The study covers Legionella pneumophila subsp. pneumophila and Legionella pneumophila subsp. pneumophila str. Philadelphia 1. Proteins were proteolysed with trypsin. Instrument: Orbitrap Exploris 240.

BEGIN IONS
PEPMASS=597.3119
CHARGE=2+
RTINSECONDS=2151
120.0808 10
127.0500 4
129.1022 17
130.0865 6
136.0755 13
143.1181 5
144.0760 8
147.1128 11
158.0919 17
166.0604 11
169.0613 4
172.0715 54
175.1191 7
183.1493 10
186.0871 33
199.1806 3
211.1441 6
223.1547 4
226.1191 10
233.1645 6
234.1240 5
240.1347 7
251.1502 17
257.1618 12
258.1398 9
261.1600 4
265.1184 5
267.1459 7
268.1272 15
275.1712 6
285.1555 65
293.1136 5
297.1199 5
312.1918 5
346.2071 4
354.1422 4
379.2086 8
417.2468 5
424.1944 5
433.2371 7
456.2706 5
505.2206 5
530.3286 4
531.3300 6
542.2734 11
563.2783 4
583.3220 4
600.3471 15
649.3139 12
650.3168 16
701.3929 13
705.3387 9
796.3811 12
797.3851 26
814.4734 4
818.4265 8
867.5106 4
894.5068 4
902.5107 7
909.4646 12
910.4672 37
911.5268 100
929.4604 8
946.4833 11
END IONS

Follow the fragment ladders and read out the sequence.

The precursor's neutral mass is 1192.609 Da, given m/z 597.3119 and charge 2+.

Beginning at water plus a proton (19.018), read the y ions from the C-terminus:
y1 147.1128: +128.0950 = K
y2 275.1712: +128.0584 = Q
y3 346.2071: +71.0359 = A
y4 433.2371: +87.0300 = S
y6 649.3139: +216.0768 = a mass that would fit D + T, or E + S
y7 796.3811: +147.0672 = F
y8 909.4646: +113.0835 = L/I
From the final y ion to the whole peptide (MH+): 284.15 = a mass that would fit Q + R

With a proton (1.007) as the starting point, the b ladder from the N-terminus reads:
b2 172.0715: +171.0642 = a mass that would fit G + N
b3 285.1555: +113.0840 = L/I

Partial sequence: [171.0642]LLF[216.0768]SAQK. L stands for leucine or isoleucine, which have the same mass.

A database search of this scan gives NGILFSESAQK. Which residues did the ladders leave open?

171.0642: NG, 171.064 by calculation
216.0768: SE, 216.075 by calculation
The peptide's calculated mass is 1192.609 Da.

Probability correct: 99%
Ions assigned:
- Imm-F, 120.0808
- y1-H2O, 129.1022
- y1-NH3, 130.0865
- a2, 144.0760
- y1, 147.1128
- b2, 172.0715
- a3, 257.1618
- b3-H2O, 267.1459
- b3-NH3, 268.1272
- y2, 275.1712
- b3, 285.1555
- y3, 346.2071
- y4, 433.2371
- y6, 649.3139
- y7, 796.3811
- y8, 909.4646